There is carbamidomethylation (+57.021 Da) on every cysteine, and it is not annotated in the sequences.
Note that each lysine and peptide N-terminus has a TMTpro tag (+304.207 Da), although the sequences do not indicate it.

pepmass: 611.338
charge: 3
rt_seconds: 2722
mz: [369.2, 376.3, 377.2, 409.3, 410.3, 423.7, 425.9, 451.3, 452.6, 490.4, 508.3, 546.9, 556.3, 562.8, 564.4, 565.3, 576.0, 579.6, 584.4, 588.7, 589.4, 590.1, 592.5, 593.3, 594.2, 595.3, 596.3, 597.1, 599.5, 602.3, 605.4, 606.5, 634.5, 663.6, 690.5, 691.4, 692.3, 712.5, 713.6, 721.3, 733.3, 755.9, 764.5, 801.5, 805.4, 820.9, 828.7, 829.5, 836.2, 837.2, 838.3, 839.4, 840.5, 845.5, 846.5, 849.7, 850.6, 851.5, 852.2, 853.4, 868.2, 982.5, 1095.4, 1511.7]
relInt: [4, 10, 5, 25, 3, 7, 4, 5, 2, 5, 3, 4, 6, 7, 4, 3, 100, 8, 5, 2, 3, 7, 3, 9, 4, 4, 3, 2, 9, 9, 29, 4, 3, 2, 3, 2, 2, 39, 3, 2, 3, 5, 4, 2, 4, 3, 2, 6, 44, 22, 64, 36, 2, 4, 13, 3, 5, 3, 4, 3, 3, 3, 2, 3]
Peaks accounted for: 409.3 = y3; 982.5 = y8; 1095.4 = y9; 850.6 = b2; 712.5 = b7++; 755.9 = b8++; 829.5 = b9++; 605.4 = p-H2O+++; 410.3 = y3 M+1; 851.5 = b2 M+1
Best match: KLNCSPDSFR, 99%
Molecular formula: C67[13C]14H132N18[15N]4O23S; Matched intensity: 20%; Cleavages seen: 5 of 9; From protein: Protein transport protein Sec24B (SEC24B, O95487); Position in protein: 552-561; Precursor neutral mass: 1830.992 Da; Residues whose order the peaks leave open: N3-D7

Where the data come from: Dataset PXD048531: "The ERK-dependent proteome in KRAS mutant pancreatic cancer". The sample was taken from Homo sapiens. Recorded for this sample: material: cultured cells; health: pancreatic ductal adenocarcinoma (KRAS mutant); extract: total peptides (global proteome); multiplexed conditions: SCH772984 1 uM vs vehicle (DMSO), 1 h and 24 h; fraction: 15. The peptides result from digestion with trypsin. Acquisition details: instrument Orbitrap Fusion Lumos, fragmentation CID. Fragment masses are of low resolution, good to about 0.5 m/z.